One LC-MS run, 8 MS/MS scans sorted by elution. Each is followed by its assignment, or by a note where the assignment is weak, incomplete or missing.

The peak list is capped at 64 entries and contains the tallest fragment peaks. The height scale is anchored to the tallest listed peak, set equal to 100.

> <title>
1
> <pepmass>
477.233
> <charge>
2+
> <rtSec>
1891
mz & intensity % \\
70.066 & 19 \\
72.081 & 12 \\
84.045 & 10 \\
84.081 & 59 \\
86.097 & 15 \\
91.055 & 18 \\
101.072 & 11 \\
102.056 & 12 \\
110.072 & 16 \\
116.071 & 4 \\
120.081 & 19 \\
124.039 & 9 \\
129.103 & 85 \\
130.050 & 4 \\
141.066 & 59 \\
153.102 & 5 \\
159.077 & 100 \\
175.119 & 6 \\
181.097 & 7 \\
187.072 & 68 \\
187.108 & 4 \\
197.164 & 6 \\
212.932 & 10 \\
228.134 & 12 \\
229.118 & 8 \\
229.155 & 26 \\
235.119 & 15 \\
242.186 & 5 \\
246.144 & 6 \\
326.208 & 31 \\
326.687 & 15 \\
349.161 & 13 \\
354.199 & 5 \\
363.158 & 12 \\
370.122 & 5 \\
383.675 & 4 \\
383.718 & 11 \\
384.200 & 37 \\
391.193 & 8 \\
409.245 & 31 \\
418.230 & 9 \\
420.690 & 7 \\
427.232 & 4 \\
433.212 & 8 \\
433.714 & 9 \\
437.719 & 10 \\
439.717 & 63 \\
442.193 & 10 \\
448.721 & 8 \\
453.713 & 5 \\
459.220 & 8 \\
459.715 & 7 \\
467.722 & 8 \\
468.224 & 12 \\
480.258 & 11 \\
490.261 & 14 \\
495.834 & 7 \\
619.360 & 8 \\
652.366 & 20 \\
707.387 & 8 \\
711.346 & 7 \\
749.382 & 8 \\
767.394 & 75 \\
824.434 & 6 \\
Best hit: unidentified

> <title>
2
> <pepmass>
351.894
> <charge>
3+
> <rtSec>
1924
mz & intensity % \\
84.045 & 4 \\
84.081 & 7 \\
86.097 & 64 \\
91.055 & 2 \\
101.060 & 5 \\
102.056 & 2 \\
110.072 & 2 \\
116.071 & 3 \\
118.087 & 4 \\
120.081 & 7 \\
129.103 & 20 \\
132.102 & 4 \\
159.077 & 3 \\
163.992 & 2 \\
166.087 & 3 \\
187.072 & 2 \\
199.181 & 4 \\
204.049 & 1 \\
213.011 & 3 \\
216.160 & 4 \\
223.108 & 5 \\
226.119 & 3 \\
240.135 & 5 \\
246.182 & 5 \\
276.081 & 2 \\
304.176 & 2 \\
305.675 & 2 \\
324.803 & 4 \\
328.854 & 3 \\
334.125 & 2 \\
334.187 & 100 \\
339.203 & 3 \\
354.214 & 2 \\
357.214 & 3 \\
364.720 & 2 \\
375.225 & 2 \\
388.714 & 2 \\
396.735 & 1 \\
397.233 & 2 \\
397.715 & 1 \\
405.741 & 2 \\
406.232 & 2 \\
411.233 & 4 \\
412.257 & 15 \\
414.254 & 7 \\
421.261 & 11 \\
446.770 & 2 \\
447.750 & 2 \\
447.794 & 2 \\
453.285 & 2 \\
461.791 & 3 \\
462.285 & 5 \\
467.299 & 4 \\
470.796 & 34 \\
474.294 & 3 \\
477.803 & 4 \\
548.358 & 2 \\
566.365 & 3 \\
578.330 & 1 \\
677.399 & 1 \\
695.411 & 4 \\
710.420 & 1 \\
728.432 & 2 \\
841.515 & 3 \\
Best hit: VLQPKEKIV
Match probability: 0.90
Order taken from the database: Q3-K5
Assignments:
84.05 imm E-H2O
84.08 imm K-NH3
86.10 imm L/I
102.06 imm E
118.09 y1
339.20 b6-H2O²⁺
354.21 int QPK
412.26 b7²⁺
421.26 y7²⁺
467.30 int LQPK
477.80 y8²⁺
548.36 b5-H2O
566.37 b5
677.40 b6-H2O
695.41 b6
841.52 y7

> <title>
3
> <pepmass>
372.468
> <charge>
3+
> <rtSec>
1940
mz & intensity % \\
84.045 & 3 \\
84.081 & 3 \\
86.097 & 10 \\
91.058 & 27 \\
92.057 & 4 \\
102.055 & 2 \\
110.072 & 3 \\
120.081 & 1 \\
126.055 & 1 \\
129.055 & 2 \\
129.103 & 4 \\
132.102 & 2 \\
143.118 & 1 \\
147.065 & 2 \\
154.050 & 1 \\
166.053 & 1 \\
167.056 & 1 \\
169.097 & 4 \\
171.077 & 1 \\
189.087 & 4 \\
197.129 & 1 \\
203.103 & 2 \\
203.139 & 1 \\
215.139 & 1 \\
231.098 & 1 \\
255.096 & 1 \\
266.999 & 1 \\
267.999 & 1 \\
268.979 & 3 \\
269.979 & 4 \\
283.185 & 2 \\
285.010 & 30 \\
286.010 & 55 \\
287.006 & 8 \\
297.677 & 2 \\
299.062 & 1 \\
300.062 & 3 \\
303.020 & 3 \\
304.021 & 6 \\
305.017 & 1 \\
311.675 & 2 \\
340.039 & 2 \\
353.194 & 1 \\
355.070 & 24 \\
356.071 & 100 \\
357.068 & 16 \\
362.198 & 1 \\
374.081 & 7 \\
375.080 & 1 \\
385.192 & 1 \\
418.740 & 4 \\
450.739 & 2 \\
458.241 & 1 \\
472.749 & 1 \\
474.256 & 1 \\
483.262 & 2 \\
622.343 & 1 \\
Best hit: unassigned

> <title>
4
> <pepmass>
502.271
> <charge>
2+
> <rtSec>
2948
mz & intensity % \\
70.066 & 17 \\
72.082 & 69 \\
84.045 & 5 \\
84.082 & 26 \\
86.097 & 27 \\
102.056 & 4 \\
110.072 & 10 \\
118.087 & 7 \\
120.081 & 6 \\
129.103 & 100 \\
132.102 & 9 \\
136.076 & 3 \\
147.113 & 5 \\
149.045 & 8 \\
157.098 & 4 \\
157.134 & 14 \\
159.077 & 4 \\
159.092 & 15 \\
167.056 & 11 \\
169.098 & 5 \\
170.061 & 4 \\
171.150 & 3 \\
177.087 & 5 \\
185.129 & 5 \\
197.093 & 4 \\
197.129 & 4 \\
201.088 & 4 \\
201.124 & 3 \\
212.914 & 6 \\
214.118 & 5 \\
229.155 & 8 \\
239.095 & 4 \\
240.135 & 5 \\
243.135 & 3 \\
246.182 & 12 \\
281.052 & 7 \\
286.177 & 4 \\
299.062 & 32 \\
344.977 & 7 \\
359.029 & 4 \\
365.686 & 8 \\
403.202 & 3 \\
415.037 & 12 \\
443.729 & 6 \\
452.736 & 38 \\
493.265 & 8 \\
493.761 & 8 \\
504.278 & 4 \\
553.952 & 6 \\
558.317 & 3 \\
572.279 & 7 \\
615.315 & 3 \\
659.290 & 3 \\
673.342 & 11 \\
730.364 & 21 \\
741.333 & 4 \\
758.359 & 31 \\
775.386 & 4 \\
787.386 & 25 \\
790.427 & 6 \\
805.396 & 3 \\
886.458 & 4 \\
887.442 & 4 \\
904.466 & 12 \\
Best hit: VNDRSWKV
Match probability: 0.80
Other possibilities: anything else, 0.20
Assignments:
72.08 imm V
84.08 imm K-NH3
118.09 y1
159.09 imm W
197.09 b2-NH3
214.12 b2
229.16 y2-NH3
246.18 y2
443.73 b7²⁺
452.74 y7²⁺
493.27 precursor-H2O²⁺
493.76 precursor-NH3²⁺
558.32 int RSWK
572.28 b5
730.36 a6
741.33 b6-NH3
758.36 b6
790.43 y6
886.46 b7
887.44 y7-NH3
904.47 y7

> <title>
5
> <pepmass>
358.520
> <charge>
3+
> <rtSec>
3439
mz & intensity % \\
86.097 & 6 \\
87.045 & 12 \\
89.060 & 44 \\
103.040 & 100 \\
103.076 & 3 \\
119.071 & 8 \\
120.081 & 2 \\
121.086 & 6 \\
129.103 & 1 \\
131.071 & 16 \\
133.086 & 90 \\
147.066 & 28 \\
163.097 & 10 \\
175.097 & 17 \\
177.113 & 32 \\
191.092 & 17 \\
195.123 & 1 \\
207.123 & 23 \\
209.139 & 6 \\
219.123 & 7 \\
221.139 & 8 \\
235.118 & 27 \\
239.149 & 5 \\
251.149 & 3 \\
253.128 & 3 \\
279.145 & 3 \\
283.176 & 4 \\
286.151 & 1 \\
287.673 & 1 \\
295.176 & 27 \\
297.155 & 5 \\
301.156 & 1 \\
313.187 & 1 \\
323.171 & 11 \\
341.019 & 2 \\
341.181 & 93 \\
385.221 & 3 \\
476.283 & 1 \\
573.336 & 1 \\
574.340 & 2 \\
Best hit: not identified

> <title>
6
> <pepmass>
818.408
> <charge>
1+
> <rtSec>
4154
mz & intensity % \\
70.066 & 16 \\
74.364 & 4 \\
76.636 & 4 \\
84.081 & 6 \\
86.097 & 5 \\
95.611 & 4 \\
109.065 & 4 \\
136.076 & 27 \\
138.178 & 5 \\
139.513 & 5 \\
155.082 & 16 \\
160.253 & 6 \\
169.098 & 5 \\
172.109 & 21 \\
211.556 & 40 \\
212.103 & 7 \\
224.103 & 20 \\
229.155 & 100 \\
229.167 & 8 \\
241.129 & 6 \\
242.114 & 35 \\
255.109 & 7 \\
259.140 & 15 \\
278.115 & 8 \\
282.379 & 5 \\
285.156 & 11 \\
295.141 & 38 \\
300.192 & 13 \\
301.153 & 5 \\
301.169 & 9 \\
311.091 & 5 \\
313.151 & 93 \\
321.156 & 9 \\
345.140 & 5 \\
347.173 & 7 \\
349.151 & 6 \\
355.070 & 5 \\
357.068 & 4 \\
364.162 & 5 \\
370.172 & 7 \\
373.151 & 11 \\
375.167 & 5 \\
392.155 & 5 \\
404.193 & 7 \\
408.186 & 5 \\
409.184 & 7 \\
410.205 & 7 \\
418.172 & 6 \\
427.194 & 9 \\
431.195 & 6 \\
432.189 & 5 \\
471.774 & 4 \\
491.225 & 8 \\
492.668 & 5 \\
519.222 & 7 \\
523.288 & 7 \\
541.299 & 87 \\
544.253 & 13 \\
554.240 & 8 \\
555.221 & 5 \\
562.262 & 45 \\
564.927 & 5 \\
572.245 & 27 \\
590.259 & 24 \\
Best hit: GGYPGSAPL
Match probability: 0.90
Order taken from the database: G1-Y3, P8-L9
Assignments:
70.07 imm P
86.10 imm L/I
136.08 imm Y
224.10 int PGS-H2O
229.16 y2
242.11 int PGS
278.12 b3
300.19 y3
313.15 int PGSA
347.17 a4
375.17 b4
404.19 a5
410.21 int PGSAP
432.19 b5
491.23 a6
519.22 b6
523.29 y6-H2O
541.30 y6
562.26 a7
572.25 b7-H2O
590.26 b7

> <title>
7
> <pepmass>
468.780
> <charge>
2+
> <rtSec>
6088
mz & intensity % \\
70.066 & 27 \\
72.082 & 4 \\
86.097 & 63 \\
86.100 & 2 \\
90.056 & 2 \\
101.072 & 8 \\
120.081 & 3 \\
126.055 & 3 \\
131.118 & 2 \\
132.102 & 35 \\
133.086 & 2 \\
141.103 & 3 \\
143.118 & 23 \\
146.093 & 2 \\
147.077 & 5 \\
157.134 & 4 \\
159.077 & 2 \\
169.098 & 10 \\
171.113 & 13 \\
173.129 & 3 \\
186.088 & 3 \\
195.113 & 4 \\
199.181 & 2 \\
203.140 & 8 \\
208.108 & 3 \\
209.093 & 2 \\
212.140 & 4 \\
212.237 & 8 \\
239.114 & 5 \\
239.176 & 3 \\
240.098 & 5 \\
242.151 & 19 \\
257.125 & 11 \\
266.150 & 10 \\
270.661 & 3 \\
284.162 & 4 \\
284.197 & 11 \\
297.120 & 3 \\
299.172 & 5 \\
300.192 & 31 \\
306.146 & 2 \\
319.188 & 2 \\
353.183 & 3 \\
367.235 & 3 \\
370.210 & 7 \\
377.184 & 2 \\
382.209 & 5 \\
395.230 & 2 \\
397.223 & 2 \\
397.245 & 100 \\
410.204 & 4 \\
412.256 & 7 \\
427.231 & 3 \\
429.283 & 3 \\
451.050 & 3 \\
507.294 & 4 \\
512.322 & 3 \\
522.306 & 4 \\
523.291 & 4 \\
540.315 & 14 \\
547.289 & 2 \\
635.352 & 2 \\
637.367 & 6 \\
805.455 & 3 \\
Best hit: GLLQQPPAL
Match probability: 0.98
Order taken from the database: G1-L2
Assignments:
70.07 imm P
86.10 imm L/I
101.07 imm Q
132.10 y1
141.10 int PA-CO
143.12 a2
169.10 int PA
171.11 b2
195.11 int PP
203.14 y2
242.15 int LQ
257.13 int QQ
266.15 int PPA
284.20 b3
300.19 y3
370.21 int LQQ
395.23 b4-NH3
397.25 y4
412.26 b4
512.32 a5
522.31 b5-H2O
523.29 b5-NH3
540.32 b5
637.37 b6
805.46 b8

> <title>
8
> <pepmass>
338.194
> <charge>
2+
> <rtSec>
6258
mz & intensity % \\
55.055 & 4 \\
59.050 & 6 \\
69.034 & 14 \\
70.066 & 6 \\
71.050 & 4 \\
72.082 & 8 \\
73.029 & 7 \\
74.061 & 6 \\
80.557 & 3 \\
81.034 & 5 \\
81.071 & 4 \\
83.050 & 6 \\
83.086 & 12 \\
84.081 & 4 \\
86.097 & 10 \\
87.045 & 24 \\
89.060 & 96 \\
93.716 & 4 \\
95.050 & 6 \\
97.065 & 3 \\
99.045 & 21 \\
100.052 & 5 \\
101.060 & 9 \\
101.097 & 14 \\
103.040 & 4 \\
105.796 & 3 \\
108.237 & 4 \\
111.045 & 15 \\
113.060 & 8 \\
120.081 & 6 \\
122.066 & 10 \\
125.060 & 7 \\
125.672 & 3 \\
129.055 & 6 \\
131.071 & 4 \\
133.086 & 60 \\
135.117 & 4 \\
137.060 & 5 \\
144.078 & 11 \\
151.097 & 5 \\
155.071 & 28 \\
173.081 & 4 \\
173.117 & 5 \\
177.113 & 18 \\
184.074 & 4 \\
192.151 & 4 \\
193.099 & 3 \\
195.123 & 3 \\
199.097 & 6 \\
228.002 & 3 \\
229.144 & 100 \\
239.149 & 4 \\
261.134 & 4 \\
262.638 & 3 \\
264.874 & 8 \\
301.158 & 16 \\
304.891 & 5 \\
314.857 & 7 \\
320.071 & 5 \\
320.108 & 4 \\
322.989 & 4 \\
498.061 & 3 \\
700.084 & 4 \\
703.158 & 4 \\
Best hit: no confident match

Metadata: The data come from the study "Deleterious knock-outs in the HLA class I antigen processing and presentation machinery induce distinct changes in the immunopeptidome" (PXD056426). Species sampled: Homo sapiens. Sample details: strain: HAP1; material: cultured cells; extract: HLA class I immunopeptides (W6/32 immunoprecipitation). Which protease was used? None; the peptides were measured undigested. MS/MS on Q Exactive HF, fragmentation by HCD.